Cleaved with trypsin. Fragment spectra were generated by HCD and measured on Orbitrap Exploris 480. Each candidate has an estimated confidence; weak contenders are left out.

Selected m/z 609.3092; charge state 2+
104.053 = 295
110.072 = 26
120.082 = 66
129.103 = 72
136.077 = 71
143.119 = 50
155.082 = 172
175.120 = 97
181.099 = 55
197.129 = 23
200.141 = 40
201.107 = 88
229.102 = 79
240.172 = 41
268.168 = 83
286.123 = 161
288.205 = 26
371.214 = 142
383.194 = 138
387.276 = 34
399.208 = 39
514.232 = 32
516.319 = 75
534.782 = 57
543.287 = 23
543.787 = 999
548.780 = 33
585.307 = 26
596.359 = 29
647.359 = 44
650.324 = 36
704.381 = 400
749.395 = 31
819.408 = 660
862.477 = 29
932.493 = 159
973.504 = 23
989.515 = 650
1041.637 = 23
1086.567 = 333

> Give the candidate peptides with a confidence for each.
MPGIDGMEVLR, 99%

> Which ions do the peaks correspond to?
175.120 (y1) | 288.205 (y2) | 387.276 (y3) | 516.319 (y4) | 647.359 (y5) | 704.381 (y6) | 819.408 (y7) | 932.493 (y8) | 989.515 (y9) | 1086.567 (y10) | 543.787 (y10++) | 229.102 (b2) | 286.123 (b3) | 399.208 (b4) | 514.232 (b5) | 534.782 (y10-H2O++) | 201.107 (a2) | 371.214 (a4) | 155.082 (internal PG) | 268.168 (internal PGI) | 383.194 (internal PGID) | 104.053 (M immonium)

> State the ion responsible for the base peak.
The annotation at m/z 543.787 is y10++, which stands for the last 10 residues (PGIDGMEVLR), charge 2+.

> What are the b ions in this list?
b2, b3, b4 and b5.